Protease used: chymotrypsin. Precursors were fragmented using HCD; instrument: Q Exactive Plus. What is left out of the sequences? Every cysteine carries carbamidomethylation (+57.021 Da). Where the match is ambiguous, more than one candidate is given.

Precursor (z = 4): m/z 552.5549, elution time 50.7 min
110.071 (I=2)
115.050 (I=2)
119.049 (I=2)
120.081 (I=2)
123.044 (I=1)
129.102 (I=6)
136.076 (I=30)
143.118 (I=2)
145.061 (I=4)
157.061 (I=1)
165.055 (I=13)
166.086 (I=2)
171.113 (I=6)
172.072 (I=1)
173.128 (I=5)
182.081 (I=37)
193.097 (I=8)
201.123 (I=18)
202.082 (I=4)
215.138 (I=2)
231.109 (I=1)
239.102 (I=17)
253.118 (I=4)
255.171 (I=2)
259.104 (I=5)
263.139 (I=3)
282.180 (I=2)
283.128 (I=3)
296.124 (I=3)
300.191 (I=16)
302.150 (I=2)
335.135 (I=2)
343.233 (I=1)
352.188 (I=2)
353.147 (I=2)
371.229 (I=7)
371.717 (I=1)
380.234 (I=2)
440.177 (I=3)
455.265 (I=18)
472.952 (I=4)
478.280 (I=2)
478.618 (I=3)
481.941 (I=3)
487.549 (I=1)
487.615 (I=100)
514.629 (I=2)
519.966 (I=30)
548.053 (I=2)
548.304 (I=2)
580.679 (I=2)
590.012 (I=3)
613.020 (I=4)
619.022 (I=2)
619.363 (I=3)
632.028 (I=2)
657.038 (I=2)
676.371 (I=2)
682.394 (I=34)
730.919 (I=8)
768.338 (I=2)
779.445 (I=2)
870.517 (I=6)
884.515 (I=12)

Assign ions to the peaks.
y1 +Y 182.081 | y2 +G 239.102 | y3 +G 296.124 | y4 +G 353.147 | y5 +S 440.177 | b2++ +KK 129.102 | b6++ 371.717 | b12++ 682.394 | b12+++ 455.265 | b13++ +P 730.919 | b13+++ 487.615 | b14++ +P 779.445 | b14+++ 519.966 | b16++ +PI 884.515 | b16+++ 590.012 | b17+++ +S 619.022 | b19+++ +GG 657.038 | y4-H2O 335.135 | parent-H2O++++ 548.053 | GG internal 115.050 | SG internal 145.061 | GGG internal 172.072 | SL-CO internal 173.128 | SL internal 201.123 | SGG internal 202.082 | SGGG internal 259.104 | Imm-Y 136.076 | parent-H2O++++ M+1 548.304 | b17+++ M+1 619.363

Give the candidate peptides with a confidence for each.
KKREEAPSLRPAPPPISGGGY, probability 0.99